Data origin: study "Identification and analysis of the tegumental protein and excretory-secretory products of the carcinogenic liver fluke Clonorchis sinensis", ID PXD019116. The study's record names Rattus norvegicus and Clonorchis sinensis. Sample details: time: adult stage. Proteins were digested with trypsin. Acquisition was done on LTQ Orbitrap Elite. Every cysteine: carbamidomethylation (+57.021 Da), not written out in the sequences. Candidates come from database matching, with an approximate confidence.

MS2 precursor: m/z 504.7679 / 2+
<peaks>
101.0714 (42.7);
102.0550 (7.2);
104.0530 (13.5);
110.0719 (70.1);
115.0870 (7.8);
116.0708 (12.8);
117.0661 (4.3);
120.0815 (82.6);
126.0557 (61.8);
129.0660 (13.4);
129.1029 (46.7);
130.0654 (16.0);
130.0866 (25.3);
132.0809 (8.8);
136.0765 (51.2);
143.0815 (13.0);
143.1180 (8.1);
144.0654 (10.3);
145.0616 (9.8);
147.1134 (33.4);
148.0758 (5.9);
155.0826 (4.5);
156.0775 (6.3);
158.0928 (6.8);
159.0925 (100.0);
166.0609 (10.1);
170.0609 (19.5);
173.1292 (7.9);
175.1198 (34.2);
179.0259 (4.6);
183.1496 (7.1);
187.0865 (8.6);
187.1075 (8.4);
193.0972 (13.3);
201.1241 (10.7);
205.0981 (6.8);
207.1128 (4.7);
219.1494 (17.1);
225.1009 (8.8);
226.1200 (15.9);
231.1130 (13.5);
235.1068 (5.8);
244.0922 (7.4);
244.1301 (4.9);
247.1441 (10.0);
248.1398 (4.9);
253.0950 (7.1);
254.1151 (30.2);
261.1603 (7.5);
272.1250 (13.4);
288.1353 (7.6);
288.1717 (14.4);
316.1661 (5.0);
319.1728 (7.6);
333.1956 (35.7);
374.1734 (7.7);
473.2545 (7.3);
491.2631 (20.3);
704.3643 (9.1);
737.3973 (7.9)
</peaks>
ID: [+42.0106]-TQFVGTWK
Estimated probability: 0.98
Molecular formula: C48H69N11O13; Error: +13.5 ppm; Share of listed intensity explained: 45%; Bond coverage: 5 of 7; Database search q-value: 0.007; Protein: Fatty acid-binding protein type 3 (CSKR_203997, A0A8T1MT34); Observed mass: 1007.521 Da; Residues the ladder does not order: F3-V4, G5-T6
Annotation:
mz,ion
147.1134,y1
333.1956,y2
491.2631,y4
737.3973,y6
144.0654,b1
272.1250,b2
129.1029,y1-H2O
130.0866,y1-NH3
316.1661,y2-NH3
473.2545,y4-H2O
254.1151,b2-H2O
116.0708,a1
244.1301,a2
101.0714,imm. Q
120.0815,imm. F
159.0925,imm. W